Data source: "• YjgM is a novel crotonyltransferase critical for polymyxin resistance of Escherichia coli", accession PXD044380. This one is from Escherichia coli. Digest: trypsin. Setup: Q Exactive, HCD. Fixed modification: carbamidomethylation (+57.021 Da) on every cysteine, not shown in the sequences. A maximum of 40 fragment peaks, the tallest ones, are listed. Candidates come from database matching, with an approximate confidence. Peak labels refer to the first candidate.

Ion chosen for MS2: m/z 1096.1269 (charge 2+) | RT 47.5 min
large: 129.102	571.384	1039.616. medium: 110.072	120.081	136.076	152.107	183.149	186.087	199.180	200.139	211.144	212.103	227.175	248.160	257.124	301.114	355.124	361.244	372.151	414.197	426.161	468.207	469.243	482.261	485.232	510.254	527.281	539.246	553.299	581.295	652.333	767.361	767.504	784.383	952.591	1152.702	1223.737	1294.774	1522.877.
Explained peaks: 248.160 -> y2, 361.244 -> y3, 571.384 -> y5, 767.504 -> y6, 952.591 -> y8, 1039.616 -> y9, 1152.702 -> y10, 1223.737 -> y11, 1294.774 -> y12, 1522.877 -> y14, 227.175 -> b2, 527.281 -> b5, 784.383 -> b8, 129.102 -> y1-18, 510.254 -> b5-17, 581.295 -> b6-17, 652.333 -> b7-17, 767.361 -> b8-17, 199.180 -> a2, 183.149 -> int. PL-28, 186.087 -> int. NA, 211.144 -> int. PL, 257.124 -> int. NAA, 301.114 -> int. DNA, 372.151 -> int. DNAA, 414.197 -> int. LDNA, 469.243 -> int. SGQK[Crotonyl]
Leading candidate: LLDNAAADLAAISGQK[Crotonyl]PLITK
Conf.: fairly high
Competing matches: none found
Monoisotopic mass: 2190.2260 Da; Matched intensity: 73%; Species: Escherichia coli